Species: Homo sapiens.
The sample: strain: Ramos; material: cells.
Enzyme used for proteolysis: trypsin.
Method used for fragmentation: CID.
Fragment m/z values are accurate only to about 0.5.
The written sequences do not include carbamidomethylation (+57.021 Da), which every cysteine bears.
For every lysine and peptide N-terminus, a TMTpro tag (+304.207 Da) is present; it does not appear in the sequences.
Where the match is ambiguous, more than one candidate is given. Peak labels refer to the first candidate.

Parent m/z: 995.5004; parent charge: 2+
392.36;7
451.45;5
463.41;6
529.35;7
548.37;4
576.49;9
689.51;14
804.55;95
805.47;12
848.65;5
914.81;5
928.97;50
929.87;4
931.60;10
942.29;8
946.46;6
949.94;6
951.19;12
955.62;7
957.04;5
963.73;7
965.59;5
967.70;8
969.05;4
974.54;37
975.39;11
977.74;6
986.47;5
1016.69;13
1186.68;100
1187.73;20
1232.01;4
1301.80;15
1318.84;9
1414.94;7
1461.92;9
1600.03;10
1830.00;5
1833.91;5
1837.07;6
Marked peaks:
b(1): 392.36
b(2): 463.41
y(4): 529.35
a(3): 548.37
b(3): 576.49
b(4) or y(5): 689.51
b(5): 804.55
b(5) M+1: 805.47
y(7): 974.54
y(7) M+1: 975.39
precursor-H2O^2: 986.47
b(7): 1016.69
y(9): 1186.68
y(9) M+1: 1187.73
b(9): 1301.80
b(10): 1461.92
Match: SALLDPDWVCPPCR
How sure: 0.99
PTMs: only the fixed ones
Chemical formula: C81[13C]7H137N21[15N]2O25S2
Precursor error: +4.5 ppm
Share of listed intensity explained: 65%
Cleavages seen: 7 of 13
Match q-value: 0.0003
Protein's organism: Homo sapiens
Residues the ladder does not order: L4-D5, P6-D7, W8-V9, P11-R14